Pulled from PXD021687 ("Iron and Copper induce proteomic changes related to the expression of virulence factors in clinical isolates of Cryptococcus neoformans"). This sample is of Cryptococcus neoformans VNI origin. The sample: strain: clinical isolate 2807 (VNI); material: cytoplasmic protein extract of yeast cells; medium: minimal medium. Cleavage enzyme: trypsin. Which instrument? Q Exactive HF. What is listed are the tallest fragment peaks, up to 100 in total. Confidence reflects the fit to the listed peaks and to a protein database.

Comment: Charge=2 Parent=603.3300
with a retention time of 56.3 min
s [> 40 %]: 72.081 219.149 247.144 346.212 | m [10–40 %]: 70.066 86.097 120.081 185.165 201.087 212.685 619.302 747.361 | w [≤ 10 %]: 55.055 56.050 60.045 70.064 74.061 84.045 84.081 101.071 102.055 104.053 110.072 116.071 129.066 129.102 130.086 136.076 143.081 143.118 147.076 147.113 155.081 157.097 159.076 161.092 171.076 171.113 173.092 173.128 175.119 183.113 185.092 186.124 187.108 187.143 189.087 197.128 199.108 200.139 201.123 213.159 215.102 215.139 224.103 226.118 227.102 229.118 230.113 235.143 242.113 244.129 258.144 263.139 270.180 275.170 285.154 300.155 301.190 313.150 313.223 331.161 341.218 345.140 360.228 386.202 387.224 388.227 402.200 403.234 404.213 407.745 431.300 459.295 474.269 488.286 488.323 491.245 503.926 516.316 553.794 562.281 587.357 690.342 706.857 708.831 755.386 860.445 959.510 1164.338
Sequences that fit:
#1 VFVIGAGASEQK | 99%
Molecular formula: C54H88N14O17 | Share of listed intensity explained: 68% | Bond coverage: 11 of 11 | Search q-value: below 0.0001 | Measured neutral mass: 1204.645 Da | Residues the ladder does not order: none
Assignments: b2+ at 247.144, b3+ at 346.212, imm V at 72.081, a2+ at 219.149, y8+ at 747.361, imm L/I at 86.097, imm F at 120.081, VI-CO internal at 185.165, y6+ at 619.302, y1-H2O+ at 129.102, y9+ at 860.445, y1+ at 147.113, VI internal at 213.159, y7+ at 690.342, a4+ at 431.300, b4+ at 459.295, y4+ at 491.245, imm K-NH3 at 84.081, y5+ at 562.281, y10+ at 959.510, IG internal at 171.113, y2+ at 275.170, FVI internal at 360.228, imm E-H2O at 84.045, y1-NH3+ at 130.086, IG-CO internal at 143.118, b5+ at 516.316, imm Q at 101.071, y2-NH3+ at 258.144, imm E at 102.055, y3+ at 404.213, VIGA internal at 341.218, a5+ at 488.323, y3-H2O+ at 386.202, SEQ internal at 345.140, AS internal at 159.076, imm S at 60.045, b6+ at 587.357, VIG internal at 270.180, GA internal at 129.066, y11++ at 553.794